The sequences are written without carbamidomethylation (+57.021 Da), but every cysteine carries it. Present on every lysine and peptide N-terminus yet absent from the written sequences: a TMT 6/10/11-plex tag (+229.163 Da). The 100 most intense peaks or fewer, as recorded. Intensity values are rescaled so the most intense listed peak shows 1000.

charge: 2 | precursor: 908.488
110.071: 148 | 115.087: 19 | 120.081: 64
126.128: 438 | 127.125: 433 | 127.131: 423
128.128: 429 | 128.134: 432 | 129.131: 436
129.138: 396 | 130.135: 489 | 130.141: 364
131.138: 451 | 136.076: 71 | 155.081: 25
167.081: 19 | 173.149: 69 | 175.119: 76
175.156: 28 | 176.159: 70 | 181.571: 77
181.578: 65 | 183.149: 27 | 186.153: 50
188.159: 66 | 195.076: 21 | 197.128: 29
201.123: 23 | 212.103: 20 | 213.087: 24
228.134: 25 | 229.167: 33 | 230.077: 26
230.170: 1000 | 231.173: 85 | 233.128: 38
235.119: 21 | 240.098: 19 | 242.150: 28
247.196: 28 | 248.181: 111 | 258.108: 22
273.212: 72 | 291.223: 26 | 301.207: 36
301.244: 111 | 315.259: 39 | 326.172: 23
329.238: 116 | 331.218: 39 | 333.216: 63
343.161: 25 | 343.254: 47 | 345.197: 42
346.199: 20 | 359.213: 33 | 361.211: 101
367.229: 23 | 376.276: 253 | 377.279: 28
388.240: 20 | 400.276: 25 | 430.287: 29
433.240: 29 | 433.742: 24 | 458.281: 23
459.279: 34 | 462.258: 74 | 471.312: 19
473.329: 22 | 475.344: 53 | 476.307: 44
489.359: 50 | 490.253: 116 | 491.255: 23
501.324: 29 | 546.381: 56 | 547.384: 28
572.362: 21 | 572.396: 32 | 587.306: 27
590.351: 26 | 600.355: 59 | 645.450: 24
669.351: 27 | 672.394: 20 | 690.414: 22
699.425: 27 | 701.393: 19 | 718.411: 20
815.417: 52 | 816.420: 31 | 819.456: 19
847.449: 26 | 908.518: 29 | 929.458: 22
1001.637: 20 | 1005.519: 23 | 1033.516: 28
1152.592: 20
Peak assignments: 376.276 y1 | 489.359 y2 | 329.238 b1 | 476.307 b2 | 590.351 b3 | 718.411 b4 | 847.449 b5 | 1033.516 b7 | 572.396 y3-CH4SO | 301.244 a1 | 690.414 a4 | 819.456 a5 | 1005.519 a7 | 120.081 F immonium | 230.170 tag ion | 126.128 reporter ion | 127.125 reporter ion | 127.131 reporter ion | 128.128 reporter ion | 128.134 reporter ion | 129.131 reporter ion | 129.138 reporter ion | 130.135 reporter ion | 130.141 reporter ion | 131.138 reporter ion | 231.173 tag ion 13C | 377.279 y1 13C
Peptide: VFNQEGEFM[Oxidation]LK (confidence 99%)
Formula: C77[13C]8H132N16[15N]2O23S
Theoretical neutral mass: 1814.9643 Da
Source protein: Tripartite motif-containing protein 2 (Trim2, Q9ESN6)
Residues whose order the peaks leave open: G6-E7, F8-M9

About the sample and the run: Sample origin: Mus musculus. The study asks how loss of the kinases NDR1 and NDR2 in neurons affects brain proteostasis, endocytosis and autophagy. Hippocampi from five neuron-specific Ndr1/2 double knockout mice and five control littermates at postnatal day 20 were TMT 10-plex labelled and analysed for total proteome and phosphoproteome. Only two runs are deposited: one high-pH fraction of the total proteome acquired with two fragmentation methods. Experimental condition: strain: C57BL/6J background; material: hippocampus; time: postnatal day 20; extract: total proteome (phospho-enrichment flow-through), high-pH reversed-phase fraction; tmt mix: 5 control and 5 Ndr1/2 double knockout hippocampi; fraction: high-pH fraction 4. Digestion protease: trypsin. The mass spectrometer used was Orbitrap Eclipse, with HCD as the fragmentation method.